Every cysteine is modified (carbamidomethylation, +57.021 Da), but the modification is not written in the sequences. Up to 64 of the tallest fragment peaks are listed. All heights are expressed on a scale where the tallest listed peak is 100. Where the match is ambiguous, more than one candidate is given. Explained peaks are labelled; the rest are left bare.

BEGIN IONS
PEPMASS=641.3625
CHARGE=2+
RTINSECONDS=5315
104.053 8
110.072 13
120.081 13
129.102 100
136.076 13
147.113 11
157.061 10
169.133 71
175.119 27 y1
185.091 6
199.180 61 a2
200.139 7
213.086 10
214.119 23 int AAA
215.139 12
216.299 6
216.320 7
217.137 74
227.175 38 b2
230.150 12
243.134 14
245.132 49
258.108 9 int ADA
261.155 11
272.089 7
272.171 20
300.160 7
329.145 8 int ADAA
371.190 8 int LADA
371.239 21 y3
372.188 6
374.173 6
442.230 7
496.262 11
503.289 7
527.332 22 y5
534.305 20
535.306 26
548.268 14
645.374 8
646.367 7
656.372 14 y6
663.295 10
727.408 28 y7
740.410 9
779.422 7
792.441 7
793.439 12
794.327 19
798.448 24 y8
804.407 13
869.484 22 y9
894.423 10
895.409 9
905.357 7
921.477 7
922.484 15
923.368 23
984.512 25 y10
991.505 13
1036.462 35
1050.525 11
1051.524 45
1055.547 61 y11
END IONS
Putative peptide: ILADAAAEGVPVR
Estimated probability: 99%
Monoisotopic mass: 1280.7089 Da; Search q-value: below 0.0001; Protein match: Protein YIF1B (YIF1B, Q5BJH7); Species: Homo sapiens; Neutral mass: 1280.710 Da

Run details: Organism: Homo sapiens. Non-targeted proteomics of post-mortem brain tissue from Parkinson's disease patients with a GBA1 mutation, idiopathic Parkinson's disease patients and matched controls. The study asks how protein levels and pathways differ between these groups across five brain regions. The sample: material: brain tissue; clinical group: idiopathic Parkinson's disease. Enzyme: trypsin. The spectra come from Q Exactive HF, and fragmentation was by HCD.